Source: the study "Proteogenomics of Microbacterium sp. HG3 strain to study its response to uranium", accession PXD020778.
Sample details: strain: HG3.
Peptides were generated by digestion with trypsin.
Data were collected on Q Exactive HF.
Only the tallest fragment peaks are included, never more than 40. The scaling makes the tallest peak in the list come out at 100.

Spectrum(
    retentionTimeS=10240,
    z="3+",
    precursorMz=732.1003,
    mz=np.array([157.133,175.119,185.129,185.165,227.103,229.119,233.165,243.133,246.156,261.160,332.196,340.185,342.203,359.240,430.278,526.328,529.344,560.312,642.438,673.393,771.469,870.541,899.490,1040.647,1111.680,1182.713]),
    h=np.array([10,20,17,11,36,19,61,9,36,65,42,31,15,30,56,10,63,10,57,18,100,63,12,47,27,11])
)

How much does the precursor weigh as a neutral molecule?
M = (m/z − 1.00728) × 3 = 2193.279 Da.

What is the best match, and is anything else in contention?
LFALEVPEIAAGLVEIVALAR
Match probability: 99%
Next best: none

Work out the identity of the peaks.
* 157.13 = internal AL-CO
* 175.12 = y1+
* 185.13 = internal AL
* 227.10 = internal PE
* 229.12 = internal EV
* 233.17 = a2+
* 243.13 = internal LE
* 246.16 = y2+
* 261.16 = b2+
* 332.20 = b3+
* 340.19 = internal PEI
* 342.20 = internal LEV
* 359.24 = y3+
* 430.28 = y4+
* 529.34 = y5+
* 673.39 = b6+
* 771.47 = y7+
* 870.54 = y8+
* 899.49 = b8+
* 1040.65 = y10+
* 1111.68 = y11+
* 1182.71 = y12+

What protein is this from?
Transcription termination factor NusA (nusA, A0ACD4B228, Microbacterium maritypicum), residues 189 to 209.